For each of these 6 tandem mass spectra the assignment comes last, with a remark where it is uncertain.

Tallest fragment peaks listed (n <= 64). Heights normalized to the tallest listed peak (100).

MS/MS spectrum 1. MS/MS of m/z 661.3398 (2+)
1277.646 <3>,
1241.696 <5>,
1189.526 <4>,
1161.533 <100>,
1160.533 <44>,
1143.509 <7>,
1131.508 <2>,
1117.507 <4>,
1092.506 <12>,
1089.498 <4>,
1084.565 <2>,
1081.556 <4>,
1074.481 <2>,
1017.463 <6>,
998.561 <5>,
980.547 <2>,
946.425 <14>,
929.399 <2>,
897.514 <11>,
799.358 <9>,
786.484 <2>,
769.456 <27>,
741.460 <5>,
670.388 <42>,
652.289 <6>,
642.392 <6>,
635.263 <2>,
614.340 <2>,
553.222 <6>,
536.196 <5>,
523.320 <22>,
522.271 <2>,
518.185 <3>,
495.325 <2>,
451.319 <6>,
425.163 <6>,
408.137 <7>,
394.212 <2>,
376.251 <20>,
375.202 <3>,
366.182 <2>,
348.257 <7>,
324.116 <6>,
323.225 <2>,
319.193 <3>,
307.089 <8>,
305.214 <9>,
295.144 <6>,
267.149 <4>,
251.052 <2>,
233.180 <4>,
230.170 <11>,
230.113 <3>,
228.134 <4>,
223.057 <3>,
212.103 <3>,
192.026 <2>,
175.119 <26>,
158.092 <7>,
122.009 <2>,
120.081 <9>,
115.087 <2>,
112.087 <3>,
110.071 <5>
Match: [+304.2071]-AFFVQTC[+45.9877]R [90%]
Peak annotations:
1277.646 <3> = unassigned,
1241.696 <5> = unassigned,
1189.526 <4> = unassigned,
1161.533 <100> = unassigned,
1160.533 <44> = unassigned,
1143.509 <7> = unassigned,
1131.508 <2> = unassigned,
1117.507 <4> = unassigned,
1092.506 <12> = unassigned,
1089.498 <4> = unassigned,
1084.565 <2> = unassigned,
1081.556 <4> = unassigned,
1074.481 <2> = unassigned,
1017.463 <6> = unassigned,
998.561 <5> = b6,
980.547 <2> = b6-18,
946.425 <14> = y7,
929.399 <2> = y7-17,
897.514 <11> = b5,
799.358 <9> = y6,
786.484 <2> = unassigned,
769.456 <27> = b4,
741.460 <5> = a4,
670.388 <42> = b3,
652.289 <6> = y5,
642.392 <6> = a3,
635.263 <2> = y5-17,
614.340 <2> = unassigned,
553.222 <6> = y4,
536.196 <5> = y4-17,
523.320 <22> = b2,
522.271 <2> = int(FFVQ),
518.185 <3> = unassigned,
495.325 <2> = a2,
451.319 <6> = unassigned,
425.163 <6> = y3,
408.137 <7> = y3-17,
394.212 <2> = int(FFV),
376.251 <20> = b1,
375.202 <3> = int(FVQ),
366.182 <2> = unassigned,
348.257 <7> = a1,
324.116 <6> = y2,
323.225 <2> = unassigned,
319.193 <3> = unassigned,
307.089 <8> = y2-17,
305.214 <9> = whole tag,
295.144 <6> = int(FF),
267.149 <4> = int(FF-28),
251.052 <2> = int(TC[+45.9877]),
233.180 <4> = unassigned,
230.170 <11> = unassigned,
230.113 <3> = int(QT),
228.134 <4> = int(VQ),
223.057 <3> = int(TC[+45.9877]-28),
212.103 <3> = int(QT-18),
192.026 <2> = unassigned,
175.119 <26> = y1,
158.092 <7> = y1-17,
122.009 <2> = unassigned,
120.081 <9> = Imm-F,
115.087 <2> = unassigned,
112.087 <3> = Imm-R-17,
110.071 <5> = unassigned

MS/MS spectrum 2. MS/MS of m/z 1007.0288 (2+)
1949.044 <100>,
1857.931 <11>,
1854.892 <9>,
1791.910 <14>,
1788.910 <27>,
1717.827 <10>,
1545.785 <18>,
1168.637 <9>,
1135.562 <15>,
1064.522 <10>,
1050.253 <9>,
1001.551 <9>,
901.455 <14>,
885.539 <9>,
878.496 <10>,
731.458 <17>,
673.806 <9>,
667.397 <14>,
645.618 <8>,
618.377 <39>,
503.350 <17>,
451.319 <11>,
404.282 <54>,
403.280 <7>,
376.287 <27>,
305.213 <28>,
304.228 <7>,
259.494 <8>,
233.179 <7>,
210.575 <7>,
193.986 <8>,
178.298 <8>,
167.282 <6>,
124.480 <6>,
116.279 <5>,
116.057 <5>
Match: [TMTpro]-VVDLM[Oxidation]AYM[Dioxidation]ASK[TMTpro]E [85%]
PTMs: a TMTpro tag on the N-terminus, oxidation on M5, dioxidation on M8 and a TMTpro tag on K11 | Molecular formula: C75[13C]14H147N15[15N]4O28S2 | Error: -1.2 ppm | Matched intensity: 48%
Peak annotations:
1949.044 <100> = unassigned,
1857.931 <11> = unassigned,
1854.892 <9> = unassigned,
1791.910 <14> = unassigned,
1788.910 <27> = unassigned,
1717.827 <10> = unassigned,
1545.785 <18> = y11-64,
1168.637 <9> = unassigned,
1135.562 <15> = y7,
1064.522 <10> = y6,
1050.253 <9> = unassigned,
1001.551 <9> = unassigned,
901.455 <14> = y5,
885.539 <9> = b6-64,
878.496 <10> = b5,
731.458 <17> = b4,
673.806 <9> = unassigned,
667.397 <14> = y3,
645.618 <8> = unassigned,
618.377 <39> = b3,
503.350 <17> = b2,
451.319 <11> = unassigned,
404.282 <54> = b1,
403.280 <7> = unassigned,
376.287 <27> = a1,
305.213 <28> = whole tag,
304.228 <7> = unassigned,
259.494 <8> = unassigned,
233.179 <7> = unassigned,
210.575 <7> = unassigned,
193.986 <8> = unassigned,
178.298 <8> = unassigned,
167.282 <6> = unassigned,
124.480 <6> = unassigned,
116.279 <5> = unassigned,
116.057 <5> = unassigned

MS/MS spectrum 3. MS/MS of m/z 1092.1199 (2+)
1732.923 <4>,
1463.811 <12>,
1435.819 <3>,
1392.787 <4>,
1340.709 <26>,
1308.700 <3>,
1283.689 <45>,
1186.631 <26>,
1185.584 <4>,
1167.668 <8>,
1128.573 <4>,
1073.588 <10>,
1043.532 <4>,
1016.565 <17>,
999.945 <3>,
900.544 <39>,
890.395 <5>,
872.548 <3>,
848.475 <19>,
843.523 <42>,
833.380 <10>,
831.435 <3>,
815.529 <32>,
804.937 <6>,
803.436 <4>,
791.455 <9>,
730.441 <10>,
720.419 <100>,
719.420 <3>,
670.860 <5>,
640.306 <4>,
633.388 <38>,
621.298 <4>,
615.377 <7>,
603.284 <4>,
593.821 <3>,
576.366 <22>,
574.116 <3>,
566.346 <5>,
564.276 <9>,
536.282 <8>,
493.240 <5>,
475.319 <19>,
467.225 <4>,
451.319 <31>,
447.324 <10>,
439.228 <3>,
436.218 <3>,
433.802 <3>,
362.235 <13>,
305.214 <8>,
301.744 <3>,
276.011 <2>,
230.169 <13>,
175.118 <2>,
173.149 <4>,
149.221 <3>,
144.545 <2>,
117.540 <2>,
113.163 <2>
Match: [TMTpro]-GLTGPIGPP[Oxidation]GPAGAPGDK[TMTpro] [75%]
Peak annotations:
1732.923 <4> = b17,
1463.811 <12> = b14,
1435.819 <3> = a14,
1392.787 <4> = b13,
1340.709 <26> = y12,
1308.700 <3> = unassigned,
1283.689 <45> = y11,
1186.631 <26> = y10,
1185.584 <4> = unassigned,
1167.668 <8> = b10,
1128.573 <4> = unassigned,
1073.588 <10> = y9,
1043.532 <4> = unassigned,
1016.565 <17> = y8,
999.945 <3> = unassigned,
900.544 <39> = b7,
890.395 <5> = unassigned,
872.548 <3> = a7,
848.475 <19> = y6,
843.523 <42> = b6,
833.380 <10> = unassigned,
831.435 <3> = unassigned,
815.529 <32> = a6,
804.937 <6> = unassigned,
803.436 <4> = unassigned,
791.455 <9> = y5,
730.441 <10> = b5,
720.419 <100> = y4,
719.420 <3> = unassigned,
670.860 <5> = y12^2,
640.306 <4> = unassigned,
633.388 <38> = b4,
621.298 <4> = unassigned,
615.377 <7> = b4-18,
603.284 <4> = unassigned,
593.821 <3> = y10^2,
576.366 <22> = b3,
574.116 <3> = unassigned,
566.346 <5> = y2,
564.276 <9> = unassigned,
536.282 <8> = unassigned,
493.240 <5> = int(PP[Oxidation]GPAG),
475.319 <19> = b2,
467.225 <4> = int(P[Oxidation]GPAGA),
451.319 <31> = y1,
447.324 <10> = a2,
439.228 <3> = unassigned,
436.218 <3> = int(PP[Oxidation]GPA),
433.802 <3> = unassigned,
362.235 <13> = b1,
305.214 <8> = whole tag,
301.744 <3> = unassigned,
276.011 <2> = unassigned,
230.169 <13> = unassigned,
175.118 <2> = unassigned,
173.149 <4> = unassigned,
149.221 <3> = unassigned,
144.545 <2> = unassigned,
117.540 <2> = unassigned,
113.163 <2> = unassigned

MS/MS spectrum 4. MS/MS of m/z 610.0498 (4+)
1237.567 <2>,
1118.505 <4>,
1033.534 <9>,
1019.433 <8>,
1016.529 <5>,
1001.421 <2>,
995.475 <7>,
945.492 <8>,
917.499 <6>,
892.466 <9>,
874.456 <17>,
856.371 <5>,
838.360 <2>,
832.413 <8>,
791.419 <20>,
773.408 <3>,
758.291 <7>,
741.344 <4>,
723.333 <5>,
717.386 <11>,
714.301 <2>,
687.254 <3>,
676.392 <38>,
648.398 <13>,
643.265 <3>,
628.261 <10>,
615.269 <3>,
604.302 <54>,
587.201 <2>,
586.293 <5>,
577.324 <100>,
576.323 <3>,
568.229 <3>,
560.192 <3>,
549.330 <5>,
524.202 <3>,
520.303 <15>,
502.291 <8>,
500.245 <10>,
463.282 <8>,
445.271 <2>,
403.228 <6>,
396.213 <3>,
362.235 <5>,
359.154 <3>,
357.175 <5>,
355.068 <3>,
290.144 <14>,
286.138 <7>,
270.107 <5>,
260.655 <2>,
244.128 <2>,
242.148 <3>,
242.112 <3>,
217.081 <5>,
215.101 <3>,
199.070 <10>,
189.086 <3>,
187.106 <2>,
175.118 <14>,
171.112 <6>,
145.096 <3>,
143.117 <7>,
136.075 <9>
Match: [TMTpro]-GTGGVDTAAVADVYDISNIDR plus an aluminium ion in place of three protons (+23.958 Da), site not determined [90%]
Peak annotations:
1237.567 <2> = unassigned,
1118.505 <4> = y9,
1033.534 <9> = unassigned,
1019.433 <8> = y8,
1016.529 <5> = b9-18,
1001.421 <2> = y8-18,
995.475 <7> = unassigned,
945.492 <8> = b8-18,
917.499 <6> = unassigned,
892.466 <9> = b7,
874.456 <17> = b7-18,
856.371 <5> = y7,
838.360 <2> = y7-18,
832.413 <8> = unassigned,
791.419 <20> = b6,
773.408 <3> = b6-18,
758.291 <7> = unassigned,
741.344 <4> = unassigned,
723.333 <5> = unassigned,
717.386 <11> = y6,
714.301 <2> = unassigned,
687.254 <3> = unassigned,
676.392 <38> = b5,
648.398 <13> = a5,
643.265 <3> = unassigned,
628.261 <10> = unassigned,
615.269 <3> = unassigned,
604.302 <54> = y5,
587.201 <2> = unassigned,
586.293 <5> = y5-18,
577.324 <100> = b4,
576.323 <3> = unassigned,
568.229 <3> = unassigned,
560.192 <3> = unassigned,
549.330 <5> = a4,
524.202 <3> = unassigned,
520.303 <15> = b3,
502.291 <8> = b3-18,
500.245 <10> = y4-17,
463.282 <8> = b2,
445.271 <2> = b2-18,
403.228 <6> = y3,
396.213 <3> = unassigned,
362.235 <5> = b1,
359.154 <3> = int(DTAA),
357.175 <5> = int(AVAD),
355.068 <3> = unassigned,
290.144 <14> = y2,
286.138 <7> = int(VAD),
270.107 <5> = unassigned,
260.655 <2> = unassigned,
244.128 <2> = int(TAA),
242.148 <3> = int(AAV),
242.112 <3> = unassigned,
217.081 <5> = int(DT),
215.101 <3> = int(VD),
199.070 <10> = int(DT-18),
189.086 <3> = int(DT-28),
187.106 <2> = int(VD-28),
175.118 <14> = y1,
171.112 <6> = int(AV),
145.096 <3> = unassigned,
143.117 <7> = int(AV-28),
136.075 <9> = Imm-Y

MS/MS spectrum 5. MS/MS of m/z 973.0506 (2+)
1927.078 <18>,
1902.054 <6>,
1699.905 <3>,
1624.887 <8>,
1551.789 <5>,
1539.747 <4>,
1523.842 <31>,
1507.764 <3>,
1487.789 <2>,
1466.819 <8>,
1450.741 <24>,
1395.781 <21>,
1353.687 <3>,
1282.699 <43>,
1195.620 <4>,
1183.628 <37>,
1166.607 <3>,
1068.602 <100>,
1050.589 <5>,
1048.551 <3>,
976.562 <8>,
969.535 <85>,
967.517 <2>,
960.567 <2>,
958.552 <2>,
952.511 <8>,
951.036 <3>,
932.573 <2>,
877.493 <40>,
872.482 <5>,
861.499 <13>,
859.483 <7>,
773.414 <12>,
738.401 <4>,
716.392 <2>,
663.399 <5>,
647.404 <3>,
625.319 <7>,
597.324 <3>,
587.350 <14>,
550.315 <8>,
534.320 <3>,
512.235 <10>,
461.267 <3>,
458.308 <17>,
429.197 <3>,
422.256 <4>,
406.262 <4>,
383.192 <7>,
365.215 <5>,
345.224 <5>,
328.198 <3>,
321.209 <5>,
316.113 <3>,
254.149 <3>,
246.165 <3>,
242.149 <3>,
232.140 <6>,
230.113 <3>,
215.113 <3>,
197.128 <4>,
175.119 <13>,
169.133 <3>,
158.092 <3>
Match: no reliable match

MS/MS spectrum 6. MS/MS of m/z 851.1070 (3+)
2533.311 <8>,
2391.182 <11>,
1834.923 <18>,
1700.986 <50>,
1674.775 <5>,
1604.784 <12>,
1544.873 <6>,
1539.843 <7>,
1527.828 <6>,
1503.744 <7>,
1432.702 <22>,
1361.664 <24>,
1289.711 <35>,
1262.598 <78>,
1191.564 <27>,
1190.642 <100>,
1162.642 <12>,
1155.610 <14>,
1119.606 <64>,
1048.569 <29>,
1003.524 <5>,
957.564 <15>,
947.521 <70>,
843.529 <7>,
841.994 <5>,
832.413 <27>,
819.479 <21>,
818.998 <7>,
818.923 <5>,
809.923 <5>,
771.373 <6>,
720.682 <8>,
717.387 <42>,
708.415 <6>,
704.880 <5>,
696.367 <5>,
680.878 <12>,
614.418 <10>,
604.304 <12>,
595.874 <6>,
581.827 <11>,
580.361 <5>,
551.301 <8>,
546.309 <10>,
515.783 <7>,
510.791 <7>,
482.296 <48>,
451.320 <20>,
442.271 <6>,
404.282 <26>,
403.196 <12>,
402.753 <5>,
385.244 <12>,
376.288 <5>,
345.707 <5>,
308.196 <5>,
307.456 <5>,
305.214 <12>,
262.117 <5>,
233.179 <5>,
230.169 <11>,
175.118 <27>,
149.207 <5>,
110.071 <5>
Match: [TMTpro]-RGTGGVDTAAVAD[Dehydrated]VYDISNIDR [35%]
Peak annotations:
2533.311 <8> = unassigned,
2391.182 <11> = unassigned,
1834.923 <18> = b16,
1700.986 <50> = unassigned,
1674.775 <5> = unassigned,
1604.784 <12> = y15,
1544.873 <6> = unassigned,
1539.843 <7> = unassigned,
1527.828 <6> = unassigned,
1503.744 <7> = y14,
1432.702 <22> = y13,
1361.664 <24> = y12,
1289.711 <35> = b11,
1262.598 <78> = y11,
1191.564 <27> = y10,
1190.642 <100> = b10,
1162.642 <12> = a10,
1155.610 <14> = unassigned,
1119.606 <64> = b9,
1048.569 <29> = b8,
1003.524 <5> = unassigned,
957.564 <15> = unassigned,
947.521 <70> = b7,
843.529 <7> = unassigned,
841.994 <5> = unassigned,
832.413 <27> = y7,
819.479 <21> = unassigned,
818.998 <7> = unassigned,
818.923 <5> = unassigned,
809.923 <5> = unassigned,
771.373 <6> = unassigned,
720.682 <8> = unassigned,
717.387 <42> = y6,
708.415 <6> = unassigned,
704.880 <5> = unassigned,
696.367 <5> = unassigned,
680.878 <12> = b12^2,
614.418 <10> = unassigned,
604.304 <12> = y5,
595.874 <6> = unassigned,
581.827 <11> = unassigned,
580.361 <5> = unassigned,
551.301 <8> = b9-18^2,
546.309 <10> = unassigned,
515.783 <7> = b8-18^2,
510.791 <7> = unassigned,
482.296 <48> = unassigned,
451.320 <20> = unassigned,
442.271 <6> = unassigned,
404.282 <26> = unassigned,
403.196 <12> = unassigned,
402.753 <5> = unassigned,
385.244 <12> = unassigned,
376.288 <5> = unassigned,
345.707 <5> = unassigned,
308.196 <5> = unassigned,
307.456 <5> = unassigned,
305.214 <12> = whole tag,
262.117 <5> = unassigned,
233.179 <5> = unassigned,
230.169 <11> = unassigned,
175.118 <27> = y1,
149.207 <5> = unassigned,
110.071 <5> = unassigned

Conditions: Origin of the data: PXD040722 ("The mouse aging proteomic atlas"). Sample: Mus musculus. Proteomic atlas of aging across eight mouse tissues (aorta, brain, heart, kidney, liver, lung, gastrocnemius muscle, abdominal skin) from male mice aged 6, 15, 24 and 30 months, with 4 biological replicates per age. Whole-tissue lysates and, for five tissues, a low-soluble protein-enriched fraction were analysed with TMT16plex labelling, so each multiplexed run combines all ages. Cleaved with trypsin. Instrument for these spectra: Orbitrap Fusion Lumos.